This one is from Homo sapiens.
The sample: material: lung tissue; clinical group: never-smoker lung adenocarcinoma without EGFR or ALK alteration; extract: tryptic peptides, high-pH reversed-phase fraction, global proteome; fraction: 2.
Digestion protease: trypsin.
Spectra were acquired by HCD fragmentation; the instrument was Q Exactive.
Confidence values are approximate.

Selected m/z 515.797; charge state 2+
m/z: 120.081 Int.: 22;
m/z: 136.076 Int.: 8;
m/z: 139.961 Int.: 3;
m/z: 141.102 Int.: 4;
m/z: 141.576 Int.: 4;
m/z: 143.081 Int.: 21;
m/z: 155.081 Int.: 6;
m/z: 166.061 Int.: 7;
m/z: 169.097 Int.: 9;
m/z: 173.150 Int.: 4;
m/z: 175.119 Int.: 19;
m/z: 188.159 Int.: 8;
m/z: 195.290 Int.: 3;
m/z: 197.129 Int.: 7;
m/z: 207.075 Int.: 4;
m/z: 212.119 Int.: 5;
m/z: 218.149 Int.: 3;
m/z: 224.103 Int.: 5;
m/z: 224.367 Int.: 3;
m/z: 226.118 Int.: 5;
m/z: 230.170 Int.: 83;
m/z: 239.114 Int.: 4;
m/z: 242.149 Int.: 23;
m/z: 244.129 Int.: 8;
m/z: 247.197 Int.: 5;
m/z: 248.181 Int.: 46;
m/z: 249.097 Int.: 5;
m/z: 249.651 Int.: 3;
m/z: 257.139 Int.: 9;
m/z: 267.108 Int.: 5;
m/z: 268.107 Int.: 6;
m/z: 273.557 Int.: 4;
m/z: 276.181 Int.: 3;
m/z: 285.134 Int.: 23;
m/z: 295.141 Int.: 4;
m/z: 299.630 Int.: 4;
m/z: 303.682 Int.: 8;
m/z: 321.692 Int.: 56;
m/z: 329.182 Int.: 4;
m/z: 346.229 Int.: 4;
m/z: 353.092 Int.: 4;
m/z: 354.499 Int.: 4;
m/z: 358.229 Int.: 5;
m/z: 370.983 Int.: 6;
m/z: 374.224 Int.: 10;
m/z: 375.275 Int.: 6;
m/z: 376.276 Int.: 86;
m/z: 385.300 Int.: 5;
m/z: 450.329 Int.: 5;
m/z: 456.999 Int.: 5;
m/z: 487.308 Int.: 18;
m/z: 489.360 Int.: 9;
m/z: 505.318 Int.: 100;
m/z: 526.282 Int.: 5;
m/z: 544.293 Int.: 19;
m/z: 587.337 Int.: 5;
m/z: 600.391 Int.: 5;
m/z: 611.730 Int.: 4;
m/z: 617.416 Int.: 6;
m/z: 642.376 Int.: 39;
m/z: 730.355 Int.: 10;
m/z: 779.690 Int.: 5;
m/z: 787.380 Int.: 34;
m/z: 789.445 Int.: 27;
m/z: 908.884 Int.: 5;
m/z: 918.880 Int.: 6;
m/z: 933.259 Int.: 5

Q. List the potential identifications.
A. AAVFHEK(tmt)
Probability correct: 95%

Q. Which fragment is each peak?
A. 376.28 y1+ +K(tmt), 505.32 y2+ +E, 642.38 y3+ +H, 789.45 y4+ +F, 143.08 b2+ +AA, 242.15 b3+ +V, 526.28 b5+ +FH, 487.31 y2-H2O+, 120.08 immonium F, 230.17 tag ion